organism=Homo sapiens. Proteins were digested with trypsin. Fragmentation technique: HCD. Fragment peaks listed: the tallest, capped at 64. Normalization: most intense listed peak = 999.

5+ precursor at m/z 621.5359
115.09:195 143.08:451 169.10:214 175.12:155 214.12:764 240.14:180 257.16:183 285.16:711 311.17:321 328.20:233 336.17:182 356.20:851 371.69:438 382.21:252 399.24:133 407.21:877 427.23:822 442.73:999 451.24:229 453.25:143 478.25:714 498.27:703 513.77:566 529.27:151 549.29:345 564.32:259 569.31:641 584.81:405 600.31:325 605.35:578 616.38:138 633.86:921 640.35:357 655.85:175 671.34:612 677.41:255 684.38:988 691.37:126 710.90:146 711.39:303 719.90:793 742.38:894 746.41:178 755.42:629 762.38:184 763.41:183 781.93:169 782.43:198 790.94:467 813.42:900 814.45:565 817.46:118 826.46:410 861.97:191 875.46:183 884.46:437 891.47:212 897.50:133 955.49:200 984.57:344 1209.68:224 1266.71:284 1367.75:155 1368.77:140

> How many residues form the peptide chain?
It contains 34 residues.

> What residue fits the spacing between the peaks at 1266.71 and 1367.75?
Delta = 101.04; match: threonine (T) (residue mass 101.05).

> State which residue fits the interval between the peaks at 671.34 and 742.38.
A residue mass of 71.04, that of alanine (A), matches the observed gap of 71.04.

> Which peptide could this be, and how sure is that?
1. KEEAAAAAAAAAAAAAAAAAAATGPQGLHLLFER [99%]

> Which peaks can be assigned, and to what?
115.09 is AA-CO internal | 143.08 is AA internal | 175.12 is y(1) | 214.12 is AAA internal | 240.14 is b(2)-H2O | 285.16 is AAAA internal | 336.17 is b(7)²⁺ | 371.69 is b(8)²⁺ | 407.21 is b(9)²⁺ | 442.73 is b(10)²⁺ | 451.24 is y(3) | 478.25 is b(11)²⁺ | 513.77 is b(12)²⁺ | 529.27 is b(5) | 549.29 is b(13)²⁺ | 564.32 is y(4) | 584.81 is b(14)²⁺ | 600.31 is b(6) | 605.35 is y(10)²⁺ | 633.86 is y(11)²⁺ | 655.85 is b(16)²⁺ | 671.34 is b(7) | 677.41 is y(5) | 684.38 is y(12)²⁺ | 691.37 is b(17)²⁺ | 710.90 is y(13)-H2O²⁺ | 711.39 is y(13)-NH3²⁺ | 719.90 is y(13)²⁺ | 742.38 is b(8) | 746.41 is y(14)-H2O²⁺ | 755.42 is y(14)²⁺ | 781.93 is y(15)-H2O²⁺ | 782.43 is y(15)-NH3²⁺ | 790.94 is y(15)²⁺ | 813.42 is b(9) | 817.46 is y(16)-H2O²⁺ | 826.46 is y(16)²⁺ | 861.97 is y(17)²⁺ | 884.46 is b(10) | 897.50 is y(18)²⁺ | 955.49 is b(11) | 984.57 is y(8) | 1209.68 is y(10) | 1266.71 is y(11) | 1367.75 is y(12)

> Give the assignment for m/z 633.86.
The peak at m/z 633.86 is y(11)²⁺: the last 11 residues (GPQGLHLLFER), charge 2+.

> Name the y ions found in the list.
y1, y3, y4, y5, y8, y10, y11, y12, y13, y14, y15, y16, y17 and y18.

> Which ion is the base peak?
Peak at m/z 442.73, assigned b(10)²⁺: the first 10 residues (KEEAAAAAAA), charge 2+.